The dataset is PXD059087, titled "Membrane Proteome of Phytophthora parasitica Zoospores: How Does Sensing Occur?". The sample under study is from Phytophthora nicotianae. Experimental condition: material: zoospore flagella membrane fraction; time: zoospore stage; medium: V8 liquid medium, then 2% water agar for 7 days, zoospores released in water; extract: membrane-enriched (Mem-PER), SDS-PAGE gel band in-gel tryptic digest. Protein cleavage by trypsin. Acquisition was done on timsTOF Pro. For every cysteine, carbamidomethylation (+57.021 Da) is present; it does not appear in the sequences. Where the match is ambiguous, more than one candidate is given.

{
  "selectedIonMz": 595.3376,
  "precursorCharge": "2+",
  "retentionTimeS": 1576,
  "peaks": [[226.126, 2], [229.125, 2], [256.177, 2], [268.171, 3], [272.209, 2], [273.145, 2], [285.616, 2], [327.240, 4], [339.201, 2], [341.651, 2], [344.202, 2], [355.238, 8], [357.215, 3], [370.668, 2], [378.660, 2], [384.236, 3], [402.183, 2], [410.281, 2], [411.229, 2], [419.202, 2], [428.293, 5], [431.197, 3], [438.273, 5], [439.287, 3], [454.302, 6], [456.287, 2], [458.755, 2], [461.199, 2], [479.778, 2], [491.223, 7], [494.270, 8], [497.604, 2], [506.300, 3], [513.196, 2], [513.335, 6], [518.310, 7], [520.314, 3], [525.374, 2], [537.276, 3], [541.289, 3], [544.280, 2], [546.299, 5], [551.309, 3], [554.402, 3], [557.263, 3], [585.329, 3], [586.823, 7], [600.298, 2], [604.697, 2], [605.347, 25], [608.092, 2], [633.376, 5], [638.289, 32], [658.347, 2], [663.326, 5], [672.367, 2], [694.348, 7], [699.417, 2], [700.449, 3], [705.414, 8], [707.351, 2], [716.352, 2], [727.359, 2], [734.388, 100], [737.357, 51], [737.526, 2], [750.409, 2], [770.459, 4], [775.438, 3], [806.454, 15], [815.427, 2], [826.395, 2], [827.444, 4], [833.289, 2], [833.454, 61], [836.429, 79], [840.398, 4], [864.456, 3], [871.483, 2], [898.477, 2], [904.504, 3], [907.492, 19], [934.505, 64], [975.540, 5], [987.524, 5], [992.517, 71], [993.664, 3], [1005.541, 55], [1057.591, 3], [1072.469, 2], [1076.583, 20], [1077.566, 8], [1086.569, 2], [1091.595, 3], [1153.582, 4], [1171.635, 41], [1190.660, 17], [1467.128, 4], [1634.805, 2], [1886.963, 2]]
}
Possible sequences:
1) LAATVESPFVR, very strong
Elemental formula: C54H88N14O16 | Calculated mass: 1188.6503 Da | Explained intensity: 41% | Bond coverage: 7 of 10 | Species: Phytophthora nicotianae | Measured neutral mass: 1188.661 Da | Residues whose order the peaks leave open: P8-R11
Matched peaks:
256.177 → y2-H2O+
339.201 → b4-H2O+
344.202 → int PFV
357.215 → b4+
428.293 → a5+
438.273 → b5-H2O+
456.287 → b5+
458.755 → y8-H2O++
494.270 → y9-H2O++
518.310 → y4+
585.329 → b6+
586.823 → precursor-NH3++
605.347 → y5+
672.367 → b7+
734.388 → y6+
833.454 → y7+
898.477 → b9-H2O+
934.505 → y8+
987.524 → y9-H2O+
1005.541 → y9+
1076.583 → y10+